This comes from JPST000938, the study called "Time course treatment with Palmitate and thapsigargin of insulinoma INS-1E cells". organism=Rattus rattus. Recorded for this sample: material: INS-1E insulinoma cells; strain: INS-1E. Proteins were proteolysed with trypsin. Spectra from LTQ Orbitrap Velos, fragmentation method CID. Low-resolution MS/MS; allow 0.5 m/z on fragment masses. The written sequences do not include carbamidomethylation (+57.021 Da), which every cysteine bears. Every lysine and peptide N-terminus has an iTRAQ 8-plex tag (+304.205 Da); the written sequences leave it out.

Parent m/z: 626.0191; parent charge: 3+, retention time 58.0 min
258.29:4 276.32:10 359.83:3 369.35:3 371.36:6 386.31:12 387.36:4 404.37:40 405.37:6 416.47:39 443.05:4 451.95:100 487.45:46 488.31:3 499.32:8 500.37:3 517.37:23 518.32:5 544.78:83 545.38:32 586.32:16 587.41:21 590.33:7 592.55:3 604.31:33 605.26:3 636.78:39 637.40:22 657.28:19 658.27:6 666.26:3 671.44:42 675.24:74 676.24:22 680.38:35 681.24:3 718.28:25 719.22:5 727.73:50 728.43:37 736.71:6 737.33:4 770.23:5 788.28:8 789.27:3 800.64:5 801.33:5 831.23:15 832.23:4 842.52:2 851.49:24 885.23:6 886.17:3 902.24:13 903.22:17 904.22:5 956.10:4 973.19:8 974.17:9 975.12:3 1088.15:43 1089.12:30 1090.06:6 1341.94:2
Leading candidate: DGLQLAADIASLQTR (prob. 99%)
Chemical formula: C73[13C]7H138N23[15N]O27
Monoisotopic mass: 1875.0368 Da
Mass error: -0.7 ppm
Explained intensity: 71%
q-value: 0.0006
Residues whose order the peaks leave open: D1-L3
Marked peaks:
| m/z | ion |
|---|---|
| 276.32 | y_2 |
| 404.37 | y_3 |
| 517.37 | y_4 |
| 604.31 | y_5 |
| 675.24 | y_6 |
| 788.28 | y_7 |
| 903.22 | y_8 |
| 451.95 | y_8^2 |
| 974.17 | y_9 |
| 590.33 | b_3 |
| 718.28 | b_4 |
| 831.23 | b_5 |
| 902.24 | b_6 |
| 487.45 | b_7^2 |
| 544.78 | b_8^2 |
| 636.78 | b_10^2 |
| 680.38 | b_11^2 |
| 736.71 | b_12^2 |
| 851.49 | b_14^2 |
| 499.32 | y_4-18 |
| 586.32 | y_5-18 |
| 657.28 | y_6-18 |
| 671.44 | b_11-18^2 |
| 727.73 | b_12-18^2 |
| 842.52 | b_14-18^2 |
| 405.37 | y_3 isotope |
| 500.37 | y_4-18 isotope |
| 518.32 | y_4 isotope |
| 605.26 | y_5 isotope |
| 676.24 | y_6 isotope |
| 719.22 | b_4 isotope |
| 789.27 | y_7 isotope |
| 832.23 | b_5 isotope |
| 904.22 | y_8 isotope |
| 975.12 | y_9 isotope |